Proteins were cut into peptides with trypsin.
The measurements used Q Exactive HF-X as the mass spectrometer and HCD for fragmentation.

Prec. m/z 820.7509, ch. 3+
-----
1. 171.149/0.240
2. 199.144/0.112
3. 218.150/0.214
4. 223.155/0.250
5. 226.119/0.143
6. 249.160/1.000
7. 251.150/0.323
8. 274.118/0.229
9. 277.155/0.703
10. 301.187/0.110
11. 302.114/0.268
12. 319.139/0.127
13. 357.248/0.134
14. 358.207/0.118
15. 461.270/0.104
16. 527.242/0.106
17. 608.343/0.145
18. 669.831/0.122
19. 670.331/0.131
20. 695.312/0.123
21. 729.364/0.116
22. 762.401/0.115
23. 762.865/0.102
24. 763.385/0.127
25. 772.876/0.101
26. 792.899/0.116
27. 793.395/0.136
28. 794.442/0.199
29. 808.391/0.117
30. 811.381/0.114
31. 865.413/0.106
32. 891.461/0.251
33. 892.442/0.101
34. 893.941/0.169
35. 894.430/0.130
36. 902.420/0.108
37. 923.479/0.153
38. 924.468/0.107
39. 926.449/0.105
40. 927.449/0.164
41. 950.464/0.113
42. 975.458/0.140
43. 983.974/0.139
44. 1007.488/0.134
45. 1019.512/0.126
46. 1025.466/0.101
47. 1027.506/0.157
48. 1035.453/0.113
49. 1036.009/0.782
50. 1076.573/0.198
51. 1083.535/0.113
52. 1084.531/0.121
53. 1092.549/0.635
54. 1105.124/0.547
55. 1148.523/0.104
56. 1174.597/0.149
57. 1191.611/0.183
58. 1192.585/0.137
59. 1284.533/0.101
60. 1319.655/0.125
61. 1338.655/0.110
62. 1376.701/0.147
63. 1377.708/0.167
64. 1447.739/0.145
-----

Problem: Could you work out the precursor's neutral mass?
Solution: From (m/z − 1.00728) × 3 we get 2459.231 Da.

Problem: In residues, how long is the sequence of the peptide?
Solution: The peptide is 23 residues long.

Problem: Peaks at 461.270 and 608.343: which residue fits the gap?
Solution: The spacing of 147.073 matches phenylalanine (F), whose residue mass is 147.068.

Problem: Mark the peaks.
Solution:
218.150,y2
226.119,internal AGP
249.160,a2
277.155,b2
461.270,y4
608.343,y5
792.899,y15 2+
793.395,y15 2+ isotope
794.442,y7
893.941,y17 2+
923.479,y8
950.464,y18 2+
1007.488,y19 2+
1027.506,y20-NH3 2+
1036.009,y20 2+
1083.535,y21-H2O 2+
1084.531,b10
1092.549,y21 2+
1376.701,y13
1377.708,y13 isotope
1447.739,y14

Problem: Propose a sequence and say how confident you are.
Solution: LYIGNLSDHAGPADLESVFKDAK
ID confidence: confident
Not ruled out: none found